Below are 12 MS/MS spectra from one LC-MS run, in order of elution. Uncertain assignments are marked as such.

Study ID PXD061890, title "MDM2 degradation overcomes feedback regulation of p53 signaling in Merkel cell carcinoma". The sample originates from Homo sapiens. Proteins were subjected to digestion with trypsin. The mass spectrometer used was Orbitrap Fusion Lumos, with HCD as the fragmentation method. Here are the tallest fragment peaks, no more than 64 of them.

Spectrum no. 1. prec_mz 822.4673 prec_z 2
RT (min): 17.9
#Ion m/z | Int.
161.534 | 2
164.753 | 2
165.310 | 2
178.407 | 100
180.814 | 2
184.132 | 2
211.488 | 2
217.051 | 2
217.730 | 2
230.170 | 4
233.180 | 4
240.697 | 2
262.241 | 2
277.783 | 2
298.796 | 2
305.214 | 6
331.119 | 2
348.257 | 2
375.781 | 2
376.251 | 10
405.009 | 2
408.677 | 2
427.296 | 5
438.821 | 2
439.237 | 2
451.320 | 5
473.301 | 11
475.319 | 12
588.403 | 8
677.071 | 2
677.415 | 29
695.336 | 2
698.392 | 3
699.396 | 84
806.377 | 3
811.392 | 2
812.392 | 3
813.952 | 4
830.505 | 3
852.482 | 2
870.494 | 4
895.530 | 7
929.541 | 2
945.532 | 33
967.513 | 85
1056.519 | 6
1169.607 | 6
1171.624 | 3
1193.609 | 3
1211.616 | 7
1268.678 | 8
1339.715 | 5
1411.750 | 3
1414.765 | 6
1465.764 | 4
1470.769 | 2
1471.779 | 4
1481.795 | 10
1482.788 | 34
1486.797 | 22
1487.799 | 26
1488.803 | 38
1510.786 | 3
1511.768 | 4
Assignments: cleaved tag 305.21; a1 348.26; b1 376.25; y1 451.32; b2 475.32; b3 588.40; y3 699.40; prec-NH3++ 813.95; b6 830.51; b7 945.53; y7 1056.52; y8 1169.61; b9 1193.61; y9 1268.68
Assignment: (+304.21)-AVLGANDPEK(+304.21), carrying a sodium ion in place of a proton (+21.982 Da) at an undetermined site
Conf.: highly likely

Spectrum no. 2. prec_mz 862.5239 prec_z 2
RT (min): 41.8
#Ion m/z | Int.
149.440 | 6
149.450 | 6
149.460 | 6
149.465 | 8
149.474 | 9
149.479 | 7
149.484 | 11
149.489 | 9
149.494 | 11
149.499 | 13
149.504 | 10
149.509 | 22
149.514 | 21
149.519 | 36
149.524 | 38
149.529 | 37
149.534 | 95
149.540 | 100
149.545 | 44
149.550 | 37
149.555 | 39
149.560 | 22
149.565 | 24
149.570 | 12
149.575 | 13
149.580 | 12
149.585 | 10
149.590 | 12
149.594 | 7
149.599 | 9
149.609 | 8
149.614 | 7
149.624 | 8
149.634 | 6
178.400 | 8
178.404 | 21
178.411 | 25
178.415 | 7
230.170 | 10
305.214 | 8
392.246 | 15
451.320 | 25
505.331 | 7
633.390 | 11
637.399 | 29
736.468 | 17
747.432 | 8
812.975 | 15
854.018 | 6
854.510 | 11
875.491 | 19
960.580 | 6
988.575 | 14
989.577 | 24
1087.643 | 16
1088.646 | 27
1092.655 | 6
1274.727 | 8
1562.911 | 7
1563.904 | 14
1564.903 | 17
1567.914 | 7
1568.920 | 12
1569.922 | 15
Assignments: cleaved tag 305.21; b1 392.25; y1 451.32; b2 505.33; b3 633.39; y2 637.40; y3 736.47; b4 747.43; b5 875.49; y5-NH3 960.58; b6 988.58; b7 1087.64
Assignment: (+304.21)-SLQNQIVWK(+304.21)
Conf.: almost certain
Molecular formula: C67[13C]14H132N16[15N]4O20 | Cleavage: one end was not made by the enzyme

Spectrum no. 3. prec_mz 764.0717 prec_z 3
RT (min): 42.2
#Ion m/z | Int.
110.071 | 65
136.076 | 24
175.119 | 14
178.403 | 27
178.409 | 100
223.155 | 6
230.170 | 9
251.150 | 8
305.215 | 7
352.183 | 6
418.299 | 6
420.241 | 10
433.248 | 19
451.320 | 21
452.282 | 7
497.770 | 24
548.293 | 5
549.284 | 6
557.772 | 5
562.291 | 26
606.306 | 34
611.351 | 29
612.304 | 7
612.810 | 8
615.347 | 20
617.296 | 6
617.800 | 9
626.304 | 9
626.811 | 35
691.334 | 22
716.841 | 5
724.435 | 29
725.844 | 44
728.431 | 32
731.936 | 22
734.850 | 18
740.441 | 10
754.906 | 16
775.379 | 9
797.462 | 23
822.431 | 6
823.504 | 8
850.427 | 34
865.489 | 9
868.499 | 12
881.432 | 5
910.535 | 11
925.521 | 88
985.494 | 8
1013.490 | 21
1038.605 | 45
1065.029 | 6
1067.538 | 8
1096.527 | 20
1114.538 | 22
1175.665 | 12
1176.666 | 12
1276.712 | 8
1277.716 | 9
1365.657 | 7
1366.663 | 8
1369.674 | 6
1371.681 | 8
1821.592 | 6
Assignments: immonium H 110.07; immonium Y 136.08; y1 175.12; internal-HL-CO 223.16; internal-HL 251.15; cleaved tag 305.22; b1 420.24; b2 549.28; b3 606.31; b8-H2O++ 617.30; b8-H2O++ M+1 617.80; b8++ 626.30; b8++ M+1 626.81; y7 740.44; b12++ 775.38; y8 797.46; a5 822.43; b5 850.43; y9 868.50; y10 925.52; a6 985.49; b6 1013.49; y11 1038.61; b7-H2O 1096.53; b7 1114.54; y12 1175.67; y12 M+1 1176.67; y13 1276.71; y13 M+1 1277.72
Assignment: (+304.21)-DEGPFYTHLGAGPNVAAIR with an M+1 precursor
Conf.: almost certain
Molecular formula: C97[13C]7H158N26[15N]2O30

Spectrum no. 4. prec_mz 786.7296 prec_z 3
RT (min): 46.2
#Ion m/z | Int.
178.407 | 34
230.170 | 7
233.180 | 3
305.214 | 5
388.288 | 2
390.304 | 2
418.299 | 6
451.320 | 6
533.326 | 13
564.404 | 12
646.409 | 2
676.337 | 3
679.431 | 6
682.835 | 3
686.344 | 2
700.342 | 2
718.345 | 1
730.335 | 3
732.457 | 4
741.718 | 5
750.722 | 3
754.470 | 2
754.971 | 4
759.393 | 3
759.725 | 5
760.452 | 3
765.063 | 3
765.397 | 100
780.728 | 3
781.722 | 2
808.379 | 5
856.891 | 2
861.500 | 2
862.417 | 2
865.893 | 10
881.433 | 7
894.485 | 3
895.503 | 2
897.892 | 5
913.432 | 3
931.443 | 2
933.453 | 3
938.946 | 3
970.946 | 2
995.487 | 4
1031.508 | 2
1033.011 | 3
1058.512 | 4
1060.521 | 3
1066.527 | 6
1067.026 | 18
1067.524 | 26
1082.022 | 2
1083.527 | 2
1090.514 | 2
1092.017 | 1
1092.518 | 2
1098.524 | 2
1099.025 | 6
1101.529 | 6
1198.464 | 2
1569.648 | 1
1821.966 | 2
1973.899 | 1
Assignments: cleaved tag 305.21; a1 390.30; b1 418.30; y1 451.32; b2 533.33; y2 564.40; b3 646.41; y3 679.43; y9++ 682.84; a4 732.46; b4 760.45; prec-CH4SO+++ 765.40; prec-H2O+++ 780.73; y12++ 856.89; y13-CH4SO++ 881.43; y5 895.50; y13++ 913.43; y14-CH4SO++ 938.95; y14++ 970.95
Assignment: (+304.21)-IDINM(+15.99)SGFNETDDLK(+304.21) with a sodium ion in place of a proton (+21.982 Da); the site is not settled
Conf.: highly likely

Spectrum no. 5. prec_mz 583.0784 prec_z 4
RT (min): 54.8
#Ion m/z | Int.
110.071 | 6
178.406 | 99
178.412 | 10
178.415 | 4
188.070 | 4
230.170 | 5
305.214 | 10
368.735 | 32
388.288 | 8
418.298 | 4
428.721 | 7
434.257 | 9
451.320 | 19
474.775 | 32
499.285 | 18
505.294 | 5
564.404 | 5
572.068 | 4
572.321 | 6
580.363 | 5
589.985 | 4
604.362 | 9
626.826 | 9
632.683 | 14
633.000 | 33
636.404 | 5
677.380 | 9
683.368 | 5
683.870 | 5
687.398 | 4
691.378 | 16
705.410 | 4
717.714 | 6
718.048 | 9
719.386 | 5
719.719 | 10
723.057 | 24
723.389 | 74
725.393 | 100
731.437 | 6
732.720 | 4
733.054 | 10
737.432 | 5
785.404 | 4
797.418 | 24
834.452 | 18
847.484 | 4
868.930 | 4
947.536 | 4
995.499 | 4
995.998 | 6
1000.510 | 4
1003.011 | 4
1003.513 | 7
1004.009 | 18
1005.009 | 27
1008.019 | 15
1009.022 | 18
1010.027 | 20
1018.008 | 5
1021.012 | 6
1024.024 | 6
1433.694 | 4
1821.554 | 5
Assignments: cleaved tag 305.21; y3++ 368.74; b1 434.26; y1 451.32; y5++ 474.78; y10+++ 499.29; b2 505.29; y2 580.36; b3 604.36; y8-NH3++ 626.83; y14+++ 632.68; y9-NH3++ 683.37; y9-NH3++ M+1 683.87; b4-H2O 687.40; b4 705.41; b5 834.45; b6 947.54
Assignment: (+304.21)-EAVTEILGIEPDREK(+304.21) and a sodium ion in place of a proton (+21.982 Da), position not fixed by the fragments
Conf.: highly likely

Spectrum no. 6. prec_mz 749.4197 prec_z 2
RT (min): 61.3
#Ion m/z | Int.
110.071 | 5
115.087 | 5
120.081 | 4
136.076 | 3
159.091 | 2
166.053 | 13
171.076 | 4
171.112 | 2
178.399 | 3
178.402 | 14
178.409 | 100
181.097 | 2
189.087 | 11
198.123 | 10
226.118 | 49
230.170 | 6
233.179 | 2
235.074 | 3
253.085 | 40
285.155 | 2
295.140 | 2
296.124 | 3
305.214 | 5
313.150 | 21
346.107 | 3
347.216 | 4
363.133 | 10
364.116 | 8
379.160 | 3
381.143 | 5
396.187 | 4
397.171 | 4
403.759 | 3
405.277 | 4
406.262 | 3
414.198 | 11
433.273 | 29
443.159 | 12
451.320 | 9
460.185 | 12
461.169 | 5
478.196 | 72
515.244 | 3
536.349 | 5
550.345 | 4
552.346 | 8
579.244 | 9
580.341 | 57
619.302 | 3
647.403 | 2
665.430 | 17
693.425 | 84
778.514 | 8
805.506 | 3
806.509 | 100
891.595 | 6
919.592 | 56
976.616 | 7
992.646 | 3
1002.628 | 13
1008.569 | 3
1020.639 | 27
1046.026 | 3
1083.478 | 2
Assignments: immonium F 120.08; y1 166.05; y2-CH4SO 189.09; internal-PQ-CO 198.12; internal-PQ 226.12; y2-H2O 235.07; y2 253.09; internal-PQS-H2O 295.14; cleaved tag 305.21; internal-PQS 313.15; y3-H2O 363.13; y3-NH3 364.12; y3 381.14; a1 405.28; y4-CH4SO 414.20; b1 433.27; y4-H2O 460.19; y4-NH3 461.17; y4 478.20; y5-CH4SO 515.24; a2 552.35; y5 579.24; b2 580.34; a3 665.43; b3 693.43; a4 778.51; b4 806.51; a5 891.60; b5 919.59; a6 992.65; b6-H2O 1002.63; b6 1020.64
Assignment: (+304.21)-QFILLTPQSM(+15.99)
Conf.: almost certain
Molecular formula: C62[13C]7H113N13[15N]2O19S | Cleavage: one end was not made by the enzyme

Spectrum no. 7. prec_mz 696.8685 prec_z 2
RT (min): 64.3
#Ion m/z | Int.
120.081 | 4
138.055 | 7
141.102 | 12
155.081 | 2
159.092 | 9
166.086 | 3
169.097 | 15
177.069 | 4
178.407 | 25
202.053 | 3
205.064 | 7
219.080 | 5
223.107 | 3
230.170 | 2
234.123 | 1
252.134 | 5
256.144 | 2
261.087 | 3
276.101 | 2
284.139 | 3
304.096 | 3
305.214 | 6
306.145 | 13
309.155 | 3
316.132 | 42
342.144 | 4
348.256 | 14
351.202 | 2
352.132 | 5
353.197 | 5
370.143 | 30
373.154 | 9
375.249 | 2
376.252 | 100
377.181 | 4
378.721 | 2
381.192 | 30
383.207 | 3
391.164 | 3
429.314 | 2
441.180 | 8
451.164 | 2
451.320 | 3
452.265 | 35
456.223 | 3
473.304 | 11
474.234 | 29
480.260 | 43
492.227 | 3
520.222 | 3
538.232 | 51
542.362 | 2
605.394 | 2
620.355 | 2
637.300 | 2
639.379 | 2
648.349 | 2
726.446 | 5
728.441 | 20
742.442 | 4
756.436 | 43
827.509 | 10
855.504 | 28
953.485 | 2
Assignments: immonium F 120.08; internal-PA-CO 141.10; immonium W 159.09; y1 166.09; internal-PA 169.10; internal-M(+15.99)G-CO 177.07; internal-M(+15.99)G 205.06; internal-AM(+15.99) 219.08; y2 223.11; internal-PW-CO 256.14; internal-AM(+15.99)G 276.10; internal-PW 284.14; cleaved tag 305.21; y3-CH4SO 306.15; internal-PAM(+15.99) 316.13; a1 348.26; y3-H2O 352.13; y3 370.14; internal-PAM(+15.99)G 373.15; b1 376.25; y4-CH4SO 377.18; internal-PPW 381.19; internal-PWV 383.21; y4 441.18; b2 473.30; y5-CH4SO 474.23; internal-PPWV 480.26; y5 538.23; a3 542.36; y6 637.30; internal-PPWVPA 648.35; a4 728.44; b4 756.44; a5 827.51; b5 855.50; y9-CH4SO 953.49
Assignment: (+304.21)-APPWVPAM(+15.99)GF
Conf.: almost certain
Molecular formula: C61[13C]7H98N12[15N]2O15S | Cleavage: one end was not made by the enzyme

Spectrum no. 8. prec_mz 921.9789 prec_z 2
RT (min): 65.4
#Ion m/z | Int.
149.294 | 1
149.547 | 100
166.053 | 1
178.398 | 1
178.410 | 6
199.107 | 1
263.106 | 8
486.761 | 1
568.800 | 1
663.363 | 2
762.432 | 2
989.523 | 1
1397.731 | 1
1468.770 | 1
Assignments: y1 166.05; y2-CH4SO 199.11; y2 263.11; b4 663.36; b5 762.43; b8-H2O 989.52
Assignment: (+304.21)-GTEAVGSTFLEAIPM(+15.99)
Conf.: highly likely
Molecular formula: C75[13C]7H132N16[15N]2O27S | Cleavage: one end was not made by the enzyme

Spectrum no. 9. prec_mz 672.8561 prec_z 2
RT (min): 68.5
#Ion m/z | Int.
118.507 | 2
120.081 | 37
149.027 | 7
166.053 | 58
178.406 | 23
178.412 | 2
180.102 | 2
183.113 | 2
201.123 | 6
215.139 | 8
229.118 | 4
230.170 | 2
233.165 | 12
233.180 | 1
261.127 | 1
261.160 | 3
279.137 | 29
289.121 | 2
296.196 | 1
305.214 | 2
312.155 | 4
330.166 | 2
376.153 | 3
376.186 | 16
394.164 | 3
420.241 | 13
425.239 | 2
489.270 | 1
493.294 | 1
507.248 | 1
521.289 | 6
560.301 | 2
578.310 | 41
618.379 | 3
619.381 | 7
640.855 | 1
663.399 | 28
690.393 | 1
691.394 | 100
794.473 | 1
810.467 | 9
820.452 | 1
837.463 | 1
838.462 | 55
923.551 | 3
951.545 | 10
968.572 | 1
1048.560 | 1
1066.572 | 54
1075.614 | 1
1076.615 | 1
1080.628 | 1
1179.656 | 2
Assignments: immonium F 120.08; y1 166.05; internal-LD-CO 201.12; y2-CH4SO 215.14; internal-LD 229.12; internal-IF-CO 233.17; y2-H2O 261.13; internal-IF 261.16; y2 279.14; cleaved tag 305.21; y3-CH4SO 330.17; y3-H2O 376.15; internal-FLD 376.19; y3 394.16; b1 420.24; internal-IFLD 489.27; a2 493.29; y4 507.25; b2 521.29; b3-H2O 560.30; b3 578.31; prec-CH4SO++ 640.86; a4 663.40; b4 691.39; a5 810.47; b5-H2O 820.45; b5 838.46; a6 923.55; b6 951.55; b7-H2O 1048.56; b7 1066.57; b8 1179.66
Assignment: (+304.21)-DTGIFLDLM(+15.99)
Conf.: almost certain
Molecular formula: C54[13C]7H98N10[15N]2O19S | Cleavage: one end was not made by the enzyme

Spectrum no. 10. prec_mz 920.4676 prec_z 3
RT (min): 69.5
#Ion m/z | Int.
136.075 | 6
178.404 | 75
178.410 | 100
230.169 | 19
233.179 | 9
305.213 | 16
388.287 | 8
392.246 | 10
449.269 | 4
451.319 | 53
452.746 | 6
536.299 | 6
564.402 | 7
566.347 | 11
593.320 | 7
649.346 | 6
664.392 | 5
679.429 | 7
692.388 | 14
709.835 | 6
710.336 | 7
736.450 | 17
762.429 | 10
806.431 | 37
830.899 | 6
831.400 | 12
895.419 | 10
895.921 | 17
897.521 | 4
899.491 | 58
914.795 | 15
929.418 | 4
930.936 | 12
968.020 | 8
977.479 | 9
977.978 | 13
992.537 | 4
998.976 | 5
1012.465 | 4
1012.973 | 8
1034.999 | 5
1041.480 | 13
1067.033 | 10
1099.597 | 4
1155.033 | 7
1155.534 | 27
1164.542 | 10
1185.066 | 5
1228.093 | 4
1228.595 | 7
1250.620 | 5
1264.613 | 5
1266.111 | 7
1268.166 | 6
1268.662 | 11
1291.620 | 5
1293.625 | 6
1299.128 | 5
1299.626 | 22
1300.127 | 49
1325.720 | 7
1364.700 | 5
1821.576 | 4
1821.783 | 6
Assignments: immonium Y 136.08; cleaved tag 305.21; b1 392.25; b2 449.27; y1 451.32; b3 536.30; y2 566.35; b4 593.32; a5 664.39; y3 679.43; b5 692.39; y4 736.45; b6 806.43; prec-NH3+++ 914.80; y14++ 977.48; y14++ M+1 977.98; y7 1099.60; y8 1250.62
Assignment: (+304.21)-SGSGVNPYC(+57.02)GLIEEAYGLDK(+304.21) plus a sodium ion in place of a proton (+21.982 Da), site not determined
Conf.: highly likely

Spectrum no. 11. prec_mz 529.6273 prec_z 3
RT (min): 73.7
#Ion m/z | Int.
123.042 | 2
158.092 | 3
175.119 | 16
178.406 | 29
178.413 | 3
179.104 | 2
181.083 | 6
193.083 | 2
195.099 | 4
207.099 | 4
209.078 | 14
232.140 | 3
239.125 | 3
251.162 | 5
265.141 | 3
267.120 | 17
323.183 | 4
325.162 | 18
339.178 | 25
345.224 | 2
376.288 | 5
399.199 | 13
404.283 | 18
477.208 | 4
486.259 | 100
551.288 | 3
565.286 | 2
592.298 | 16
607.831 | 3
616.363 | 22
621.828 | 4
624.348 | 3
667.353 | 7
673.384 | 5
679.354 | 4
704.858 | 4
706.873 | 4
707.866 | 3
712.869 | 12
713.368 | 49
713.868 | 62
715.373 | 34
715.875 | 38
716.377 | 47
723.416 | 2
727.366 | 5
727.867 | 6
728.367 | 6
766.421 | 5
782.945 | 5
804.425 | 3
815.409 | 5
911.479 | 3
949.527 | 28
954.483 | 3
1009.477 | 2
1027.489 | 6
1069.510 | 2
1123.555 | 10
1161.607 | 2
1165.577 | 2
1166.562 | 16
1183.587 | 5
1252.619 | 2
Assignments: none
Assignment: unknown

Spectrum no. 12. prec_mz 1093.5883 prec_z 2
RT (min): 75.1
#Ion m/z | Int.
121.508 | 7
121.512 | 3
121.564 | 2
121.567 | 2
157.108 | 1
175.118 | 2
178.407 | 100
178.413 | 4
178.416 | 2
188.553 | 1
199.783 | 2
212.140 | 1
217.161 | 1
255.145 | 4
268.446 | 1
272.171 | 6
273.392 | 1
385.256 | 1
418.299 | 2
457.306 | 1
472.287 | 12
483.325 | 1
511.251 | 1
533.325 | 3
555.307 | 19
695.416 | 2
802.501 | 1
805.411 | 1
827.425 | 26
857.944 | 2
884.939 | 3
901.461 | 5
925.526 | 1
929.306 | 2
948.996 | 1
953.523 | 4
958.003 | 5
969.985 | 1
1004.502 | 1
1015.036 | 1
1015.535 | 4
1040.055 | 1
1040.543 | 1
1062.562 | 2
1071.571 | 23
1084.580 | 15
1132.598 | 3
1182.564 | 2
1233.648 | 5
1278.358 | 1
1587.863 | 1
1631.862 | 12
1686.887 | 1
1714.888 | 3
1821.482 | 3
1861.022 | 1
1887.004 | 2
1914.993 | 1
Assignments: y1-H2O 157.11; y1 175.12; y2-NH3 255.15; y2 272.17; y3 385.26; b1 418.30; y4 472.29; b2 555.31; y16++ 884.94; a6 925.53; b6 953.52; prec-H2O++ 1084.58; y10 1132.60; y11 1233.65; y15 1631.86; a13 1686.89; b13 1714.89; a15 1887.00; b15 1914.99
Assignment: (+304.21)-LDGLVETPTGYIESLPR with a sodium ion in place of a proton (+21.982 Da); the site is not settled
Conf.: highly likely